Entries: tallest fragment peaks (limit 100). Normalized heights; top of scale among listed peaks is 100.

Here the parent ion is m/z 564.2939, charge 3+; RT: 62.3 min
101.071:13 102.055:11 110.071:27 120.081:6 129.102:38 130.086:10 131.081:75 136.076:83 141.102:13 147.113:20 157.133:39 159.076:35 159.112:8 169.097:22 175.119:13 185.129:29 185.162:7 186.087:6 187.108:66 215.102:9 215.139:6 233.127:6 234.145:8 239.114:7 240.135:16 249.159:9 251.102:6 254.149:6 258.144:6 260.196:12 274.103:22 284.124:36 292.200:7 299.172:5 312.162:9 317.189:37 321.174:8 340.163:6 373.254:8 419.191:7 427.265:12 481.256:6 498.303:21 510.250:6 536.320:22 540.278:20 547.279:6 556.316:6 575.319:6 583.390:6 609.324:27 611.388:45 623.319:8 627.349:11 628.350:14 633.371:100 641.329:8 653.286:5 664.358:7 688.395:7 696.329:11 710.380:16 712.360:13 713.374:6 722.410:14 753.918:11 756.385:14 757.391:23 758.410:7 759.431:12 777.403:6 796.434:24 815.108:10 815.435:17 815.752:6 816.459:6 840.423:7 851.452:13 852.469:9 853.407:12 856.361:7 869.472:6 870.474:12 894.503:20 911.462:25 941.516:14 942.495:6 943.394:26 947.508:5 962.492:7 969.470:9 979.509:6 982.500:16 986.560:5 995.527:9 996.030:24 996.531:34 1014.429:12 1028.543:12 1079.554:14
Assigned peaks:
m/z 136.076: immonium Y
m/z 129.102: y1-H2O
m/z 609.324: y5
m/z 169.097: b2-NH3
m/z 540.278: b5
m/z 147.113: y1
m/z 722.410: y6
m/z 712.360: b7
m/z 101.071: immonium Q
m/z 851.452: y7
m/z 260.196: y2
m/z 102.055: immonium E
m/z 130.086: y1-NH3
m/z 969.470: b9
m/z 312.162: b6-H2O^2
m/z 641.329: b6
m/z 623.319: b6-H2O
m/z 962.492: y8-NH3
m/z 840.423: b8
m/z 979.509: y8
m/z 481.256: y8-H2O^2
Top candidate: KGPEQTAQEIGEYLK
Estimated confidence: 99%
Elemental formula: C74H119N19O26
Calculated monoisotopic mass: 1689.8574 Da
Explained intensity: 22%
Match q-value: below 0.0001
Observed mass: 1689.860 Da
Probably mixed in: ALKGQIPADYPYVVR/3 at m/z 563.98, with y1 175.119, b2 185.129, y3 373.254, b5 498.303, y4 536.320, b6 611.388, y5 633.371, y6 796.434, b9 894.503, y7 911.462, y8 982.500, y9 1079.554

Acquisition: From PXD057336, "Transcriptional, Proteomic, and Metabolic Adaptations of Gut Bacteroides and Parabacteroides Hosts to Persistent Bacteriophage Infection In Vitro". Protein digestion was performed with trypsin. For these measurements the instrument was Orbitrap Exploris 480 and fragmentation was done by HCD.